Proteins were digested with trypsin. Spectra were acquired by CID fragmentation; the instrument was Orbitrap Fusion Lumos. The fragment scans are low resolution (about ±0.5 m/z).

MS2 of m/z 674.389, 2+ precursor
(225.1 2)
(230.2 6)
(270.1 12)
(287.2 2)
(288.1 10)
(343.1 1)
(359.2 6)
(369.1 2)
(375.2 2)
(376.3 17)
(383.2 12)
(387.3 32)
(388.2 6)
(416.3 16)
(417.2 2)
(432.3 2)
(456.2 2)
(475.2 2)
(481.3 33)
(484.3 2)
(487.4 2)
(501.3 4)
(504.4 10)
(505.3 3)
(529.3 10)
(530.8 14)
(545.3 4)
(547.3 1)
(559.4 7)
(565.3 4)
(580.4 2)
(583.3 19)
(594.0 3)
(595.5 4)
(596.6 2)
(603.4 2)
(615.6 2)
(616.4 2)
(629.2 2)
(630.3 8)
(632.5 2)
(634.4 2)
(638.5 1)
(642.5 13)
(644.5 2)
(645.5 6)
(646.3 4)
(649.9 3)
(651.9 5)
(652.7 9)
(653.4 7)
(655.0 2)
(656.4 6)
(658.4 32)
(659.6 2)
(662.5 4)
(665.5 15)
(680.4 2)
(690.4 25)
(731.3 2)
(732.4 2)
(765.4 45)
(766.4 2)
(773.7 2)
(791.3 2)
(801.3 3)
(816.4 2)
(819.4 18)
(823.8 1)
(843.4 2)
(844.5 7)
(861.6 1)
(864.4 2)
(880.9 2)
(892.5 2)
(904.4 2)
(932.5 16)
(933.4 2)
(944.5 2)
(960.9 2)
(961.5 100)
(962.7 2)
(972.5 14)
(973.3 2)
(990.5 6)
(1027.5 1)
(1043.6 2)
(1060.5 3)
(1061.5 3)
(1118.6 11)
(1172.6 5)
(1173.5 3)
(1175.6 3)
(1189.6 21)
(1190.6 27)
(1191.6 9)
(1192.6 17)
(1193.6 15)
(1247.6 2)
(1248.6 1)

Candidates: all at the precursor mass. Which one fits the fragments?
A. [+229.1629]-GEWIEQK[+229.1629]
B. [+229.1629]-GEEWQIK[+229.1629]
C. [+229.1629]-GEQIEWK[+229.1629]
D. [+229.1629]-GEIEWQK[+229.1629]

(D)
Totals of matched b and y ions: 8 for A, 8 for B, 6 for C and 12 for D.

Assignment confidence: 0.99
Ion assignments:
b4	658.4
y3	690.4
y4	819.4
y1	376.3
b2	416.3
y5	932.5
p-H2O^2	665.5
b6	972.5
b3	529.3
y2	504.4
b5	844.5
y1-NH3	359.2
a3	501.3
y2 13C	505.3
y6	1061.5
y4-H2O	801.3
b1	287.2
a5	816.4
y5 13C	933.4
b2 13C	417.2
b6 13C	973.3